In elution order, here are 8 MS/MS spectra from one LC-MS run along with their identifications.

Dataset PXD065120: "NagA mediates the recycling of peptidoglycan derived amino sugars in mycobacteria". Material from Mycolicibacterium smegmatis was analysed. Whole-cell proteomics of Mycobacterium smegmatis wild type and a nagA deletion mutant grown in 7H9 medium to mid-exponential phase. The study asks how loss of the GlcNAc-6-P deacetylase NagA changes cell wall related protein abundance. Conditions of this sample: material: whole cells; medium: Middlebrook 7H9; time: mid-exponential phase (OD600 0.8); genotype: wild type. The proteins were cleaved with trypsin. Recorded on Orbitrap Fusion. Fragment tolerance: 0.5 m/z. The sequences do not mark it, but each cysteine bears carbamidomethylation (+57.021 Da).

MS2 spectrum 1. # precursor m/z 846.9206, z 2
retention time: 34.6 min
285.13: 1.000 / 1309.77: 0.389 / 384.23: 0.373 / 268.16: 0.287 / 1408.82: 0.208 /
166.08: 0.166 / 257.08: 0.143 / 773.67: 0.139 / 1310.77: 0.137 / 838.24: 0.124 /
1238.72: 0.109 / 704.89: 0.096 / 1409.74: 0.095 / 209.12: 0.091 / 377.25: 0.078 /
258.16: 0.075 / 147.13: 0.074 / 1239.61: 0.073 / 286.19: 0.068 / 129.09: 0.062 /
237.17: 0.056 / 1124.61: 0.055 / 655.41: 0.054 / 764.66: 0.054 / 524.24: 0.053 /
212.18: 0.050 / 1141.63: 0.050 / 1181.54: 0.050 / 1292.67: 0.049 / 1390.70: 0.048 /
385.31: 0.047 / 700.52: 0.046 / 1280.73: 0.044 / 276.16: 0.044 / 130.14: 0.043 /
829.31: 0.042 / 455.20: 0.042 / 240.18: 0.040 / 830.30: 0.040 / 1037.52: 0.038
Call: FHVANSVREEFTEK (0.99)
Molecular formula: C75H113N21O24
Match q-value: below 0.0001
Protein's organism: Mycolicibacterium smegmatis
What each peak is: y1 147.13, y2 276.16, y3 377.25, y4 524.24, y8 1037.52, y9 1124.61, y10 1238.72, y11 1309.77, y11++ 655.41, y12 1408.82, y12++ 704.89, y13++ 773.67, b2 285.13, b3 384.23, b4 455.20, y1-H2O 129.09, y11-NH3 1292.67, y12-H2O 1390.70, b2-NH3 268.16, a2 257.08, a10 1141.63, prec-H2O++ 838.24, b3 M+1 385.31, y10 M+1 1239.61, y11 M+1 1310.77, y12 M+1 1409.74

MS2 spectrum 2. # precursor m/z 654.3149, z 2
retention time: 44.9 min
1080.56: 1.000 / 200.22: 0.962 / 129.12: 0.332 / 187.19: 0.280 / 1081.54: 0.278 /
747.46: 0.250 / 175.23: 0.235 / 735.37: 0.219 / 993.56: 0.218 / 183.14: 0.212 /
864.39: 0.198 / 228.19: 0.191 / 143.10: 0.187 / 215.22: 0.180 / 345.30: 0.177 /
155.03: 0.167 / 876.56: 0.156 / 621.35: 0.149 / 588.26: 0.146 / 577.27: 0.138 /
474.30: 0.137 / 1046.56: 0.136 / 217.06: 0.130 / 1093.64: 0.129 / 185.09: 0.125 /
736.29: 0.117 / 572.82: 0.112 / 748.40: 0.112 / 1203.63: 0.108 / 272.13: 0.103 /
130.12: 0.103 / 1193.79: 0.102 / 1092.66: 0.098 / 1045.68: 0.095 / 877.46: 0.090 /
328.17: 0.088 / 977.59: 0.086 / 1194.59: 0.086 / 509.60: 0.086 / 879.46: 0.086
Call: NLSEENFEAVR (0.99)
Molecular formula: C55H86N16O21
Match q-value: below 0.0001
Protein's organism: Mycolicibacterium smegmatis
What each peak is: y1 175.23, y3 345.30, y4 474.30, y5 621.35, y6 735.37, y7 864.39, y8 993.56, y9 1080.56, b2 228.19, y3-NH3 328.17, a2 200.22, y6 M+1 736.29, y9 M+1 1081.54

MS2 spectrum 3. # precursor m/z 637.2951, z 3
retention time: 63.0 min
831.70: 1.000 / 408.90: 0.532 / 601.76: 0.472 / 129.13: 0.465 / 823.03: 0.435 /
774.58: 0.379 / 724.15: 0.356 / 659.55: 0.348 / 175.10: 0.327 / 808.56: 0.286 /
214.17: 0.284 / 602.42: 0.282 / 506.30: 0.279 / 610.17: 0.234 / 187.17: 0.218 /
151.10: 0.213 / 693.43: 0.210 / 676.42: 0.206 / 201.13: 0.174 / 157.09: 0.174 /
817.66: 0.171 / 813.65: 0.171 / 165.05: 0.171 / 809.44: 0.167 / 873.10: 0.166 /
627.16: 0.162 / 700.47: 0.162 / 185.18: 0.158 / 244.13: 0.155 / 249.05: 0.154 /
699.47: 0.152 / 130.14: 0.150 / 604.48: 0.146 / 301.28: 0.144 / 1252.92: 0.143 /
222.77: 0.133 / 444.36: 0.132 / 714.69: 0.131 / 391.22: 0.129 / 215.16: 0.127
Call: TM(+15.99)NTEDTVADWADRIR (0.99)
Molecular formula: C78H124N24O30S
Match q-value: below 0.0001
Protein's organism: Mycolicibacterium smegmatis
What each peak is: y1 175.10, y3 444.36, y3++ 222.77, y6++ 408.90, y10++ 601.76, y11++ 659.55, y12++ 724.15, y13++ 774.58, y14++ 831.70, b2 249.05, b12++ 676.42, y1-H2O 157.09

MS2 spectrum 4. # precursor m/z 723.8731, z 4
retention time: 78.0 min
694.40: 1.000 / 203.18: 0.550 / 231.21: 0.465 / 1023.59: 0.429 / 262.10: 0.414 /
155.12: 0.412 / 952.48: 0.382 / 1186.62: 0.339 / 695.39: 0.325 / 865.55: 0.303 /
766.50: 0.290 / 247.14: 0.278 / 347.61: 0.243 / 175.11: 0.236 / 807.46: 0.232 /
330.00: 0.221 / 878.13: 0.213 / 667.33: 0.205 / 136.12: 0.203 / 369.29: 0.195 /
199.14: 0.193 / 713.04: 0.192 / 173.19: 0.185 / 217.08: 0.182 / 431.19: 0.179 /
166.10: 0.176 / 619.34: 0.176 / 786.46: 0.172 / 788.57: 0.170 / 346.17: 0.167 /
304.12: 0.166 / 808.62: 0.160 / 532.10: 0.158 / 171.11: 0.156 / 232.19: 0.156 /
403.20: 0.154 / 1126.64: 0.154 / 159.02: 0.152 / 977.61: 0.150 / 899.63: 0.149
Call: VMVVTLTGGERGDILNPAM(+15.99)DLPEVHGR (0.85)
Molecular formula: C123H206N36O40S2
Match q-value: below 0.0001
Protein's organism: Mycolicibacterium smegmatis
What each peak is: y1 175.11, y2 232.19, y3 369.29, y6 694.40, y6++ 347.61, y7 807.46, y11++ 619.34, y22+++ 788.57, b2 231.21, b11-NH3 1126.64, a2 203.18, y6 M+1 695.39

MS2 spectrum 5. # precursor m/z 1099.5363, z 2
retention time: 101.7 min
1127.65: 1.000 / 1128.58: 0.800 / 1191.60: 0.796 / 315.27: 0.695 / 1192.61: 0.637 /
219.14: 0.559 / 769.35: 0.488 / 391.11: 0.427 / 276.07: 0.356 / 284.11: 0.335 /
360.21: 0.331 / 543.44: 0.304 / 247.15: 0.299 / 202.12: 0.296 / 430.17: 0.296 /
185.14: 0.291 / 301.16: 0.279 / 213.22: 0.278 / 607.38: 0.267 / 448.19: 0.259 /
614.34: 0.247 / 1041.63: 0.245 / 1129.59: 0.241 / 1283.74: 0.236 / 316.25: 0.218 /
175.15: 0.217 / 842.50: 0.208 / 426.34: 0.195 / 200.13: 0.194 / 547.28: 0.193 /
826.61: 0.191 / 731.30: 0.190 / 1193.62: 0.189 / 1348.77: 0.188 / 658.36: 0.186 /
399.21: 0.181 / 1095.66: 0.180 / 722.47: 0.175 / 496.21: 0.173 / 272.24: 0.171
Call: VIM(+15.99)QDFTGVPCIVDLATM(+15.99)R (0.90)
Molecular formula: C94H156N24O30S3
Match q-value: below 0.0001
Protein's organism: Mycolicibacterium smegmatis
What each peak is: y1 175.15, y5 607.38, y6 722.47, y10 1191.60, b2 213.22, b3 360.21, a2 185.14, y10 M+1 1192.61

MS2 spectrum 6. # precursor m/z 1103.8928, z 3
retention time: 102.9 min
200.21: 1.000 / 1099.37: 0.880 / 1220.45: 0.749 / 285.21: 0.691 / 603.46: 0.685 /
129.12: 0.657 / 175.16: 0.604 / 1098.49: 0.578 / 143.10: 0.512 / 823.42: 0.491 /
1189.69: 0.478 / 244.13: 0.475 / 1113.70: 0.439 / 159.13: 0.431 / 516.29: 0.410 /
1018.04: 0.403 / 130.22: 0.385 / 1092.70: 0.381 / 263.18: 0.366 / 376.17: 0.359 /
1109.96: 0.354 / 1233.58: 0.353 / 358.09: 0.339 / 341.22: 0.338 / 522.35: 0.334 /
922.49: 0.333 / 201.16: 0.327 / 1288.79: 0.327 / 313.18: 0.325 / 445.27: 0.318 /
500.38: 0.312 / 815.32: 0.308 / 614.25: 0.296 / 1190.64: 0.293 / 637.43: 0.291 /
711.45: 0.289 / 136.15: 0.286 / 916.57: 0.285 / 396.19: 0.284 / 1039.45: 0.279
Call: AAGLTDDQVIEYTWSENKVSWTLVSAGQLK (0.90)
Molecular formula: C148H229N37O49
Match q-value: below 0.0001
Protein's organism: Mycolicibacterium smegmatis
What each peak is: y4 445.27, y5 516.29, y6 603.46, y8 815.32, y9 916.57, y11 1189.69, y12 1288.79, y18++ 1018.04, y19++ 1099.37, y21++ 1220.45, b2 143.10, b3 200.21, b4 313.18, b11 1113.70, y1-H2O 129.12, b5-H2O 396.19, Y immonium 136.15, W immonium 159.13, y11 M+1 1190.64

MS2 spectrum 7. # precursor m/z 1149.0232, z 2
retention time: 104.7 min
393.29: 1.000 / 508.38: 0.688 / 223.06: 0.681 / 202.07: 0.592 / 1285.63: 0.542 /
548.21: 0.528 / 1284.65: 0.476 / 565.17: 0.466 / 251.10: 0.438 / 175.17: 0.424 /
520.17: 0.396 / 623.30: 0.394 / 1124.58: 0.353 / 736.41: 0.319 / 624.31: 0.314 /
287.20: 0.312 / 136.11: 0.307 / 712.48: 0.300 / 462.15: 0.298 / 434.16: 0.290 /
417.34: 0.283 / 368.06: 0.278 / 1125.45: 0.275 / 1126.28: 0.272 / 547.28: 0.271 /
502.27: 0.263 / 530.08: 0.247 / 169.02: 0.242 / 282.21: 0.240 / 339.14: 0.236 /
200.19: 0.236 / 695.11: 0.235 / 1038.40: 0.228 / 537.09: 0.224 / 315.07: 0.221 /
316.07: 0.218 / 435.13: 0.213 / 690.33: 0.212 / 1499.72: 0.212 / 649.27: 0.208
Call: SYSNIFSTLCSTAEIDDAFR (0.99)
Molecular formula: C99H149N25O36S
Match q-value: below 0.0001
Protein's organism: Mycolicibacterium smegmatis
What each peak is: y1 175.17, y3 393.29, y4 508.38, y5 623.30, y6 736.41, y10 1124.58, y11 1284.65, b2 251.10, b5 565.17, b6 712.48, y12-H2O++ 690.33, b4-H2O 434.16, b5-H2O 547.28, b5-NH3 548.21, a2 223.06, Y immonium 136.11, y10 M+1 1125.45

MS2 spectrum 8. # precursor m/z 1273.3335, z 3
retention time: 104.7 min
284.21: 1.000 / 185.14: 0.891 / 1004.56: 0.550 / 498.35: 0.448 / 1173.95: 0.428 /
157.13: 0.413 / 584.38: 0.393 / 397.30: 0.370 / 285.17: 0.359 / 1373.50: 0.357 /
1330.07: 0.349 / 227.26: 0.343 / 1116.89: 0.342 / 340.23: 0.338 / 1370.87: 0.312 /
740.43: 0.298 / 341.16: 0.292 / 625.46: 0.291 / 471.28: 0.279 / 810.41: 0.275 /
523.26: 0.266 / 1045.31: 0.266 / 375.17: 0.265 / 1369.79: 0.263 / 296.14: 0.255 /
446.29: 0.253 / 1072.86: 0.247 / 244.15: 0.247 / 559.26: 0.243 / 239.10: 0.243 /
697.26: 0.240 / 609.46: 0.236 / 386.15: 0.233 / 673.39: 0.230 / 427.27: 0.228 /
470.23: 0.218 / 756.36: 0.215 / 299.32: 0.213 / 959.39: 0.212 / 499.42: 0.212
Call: AIVLTGQGSVFSAGADLSGDAFAAELPDKATALNLAIDK (0.90)
Molecular formula: C169H273N43O57
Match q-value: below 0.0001
Protein's organism: Mycolicibacterium smegmatis
What each peak is: y3 375.17, y4 446.29, y5 559.26, y6 673.39, y13 1369.79, y21++ 1072.86, y27++ 1330.07, y28++ 1373.50, b2 185.14, b3 284.21, b4 397.30, b5 498.35, b8 740.43, y2-H2O 244.15, b9-NH3 810.41, a2 157.13